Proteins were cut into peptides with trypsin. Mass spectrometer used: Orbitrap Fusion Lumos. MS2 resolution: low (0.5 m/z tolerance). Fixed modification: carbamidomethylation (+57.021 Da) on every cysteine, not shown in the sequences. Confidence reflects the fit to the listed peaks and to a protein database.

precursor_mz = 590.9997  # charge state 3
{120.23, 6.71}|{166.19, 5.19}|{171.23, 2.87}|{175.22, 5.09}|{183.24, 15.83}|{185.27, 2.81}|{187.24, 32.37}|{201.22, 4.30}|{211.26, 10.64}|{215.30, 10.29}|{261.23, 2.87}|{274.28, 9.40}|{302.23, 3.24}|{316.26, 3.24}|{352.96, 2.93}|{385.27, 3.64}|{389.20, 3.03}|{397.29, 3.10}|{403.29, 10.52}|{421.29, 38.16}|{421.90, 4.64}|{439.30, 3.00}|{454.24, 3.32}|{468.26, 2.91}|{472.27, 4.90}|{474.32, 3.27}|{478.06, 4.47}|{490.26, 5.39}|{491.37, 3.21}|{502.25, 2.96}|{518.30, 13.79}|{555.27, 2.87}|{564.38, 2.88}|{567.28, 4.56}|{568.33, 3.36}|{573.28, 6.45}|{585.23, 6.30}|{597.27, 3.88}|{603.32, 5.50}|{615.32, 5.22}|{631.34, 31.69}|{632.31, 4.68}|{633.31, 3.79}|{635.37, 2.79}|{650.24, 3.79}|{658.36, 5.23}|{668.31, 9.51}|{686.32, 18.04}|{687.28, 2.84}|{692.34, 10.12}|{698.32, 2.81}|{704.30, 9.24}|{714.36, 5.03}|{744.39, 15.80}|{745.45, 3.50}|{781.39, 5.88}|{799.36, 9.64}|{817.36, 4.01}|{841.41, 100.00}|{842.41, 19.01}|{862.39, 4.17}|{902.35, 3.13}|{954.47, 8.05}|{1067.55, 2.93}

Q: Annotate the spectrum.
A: 175.22 is y1, 274.28 is y2, 518.30 is y4, 631.34 is y5, 744.39 is y6, 841.41 is y7, 421.29 is y7(2+), 954.47 is y8, 478.06 is y8(2+), 1067.55 is y9, 215.30 is b2, 704.30 is b7, 817.36 is b8, 615.32 is b6-H2O, 686.32 is b7-H2O, 187.24 is a2, 403.29 is y3 or b4, 799.36 is b15(2+) or b8-H2O, 632.31 is y5 M+1, 687.28 is b7-H2O M+1, 745.45 is y6 M+1, 842.41 is y7 M+1

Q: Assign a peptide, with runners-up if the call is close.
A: TITSTEALLPLLDEVR
P(correct): 0.99

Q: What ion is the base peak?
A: The identity of the m/z 841.41 peak is y7: the last 7 residues (PLLDEVR), charge 1+.

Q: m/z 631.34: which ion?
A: m/z 631.34 is labelled y5, which refers to the last 5 residues (LDEVR), charge 1+.

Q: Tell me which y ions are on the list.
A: y1, y2, y4, y5, y6, y7, y8 and y9.

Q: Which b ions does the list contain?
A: b2, b7 and b8.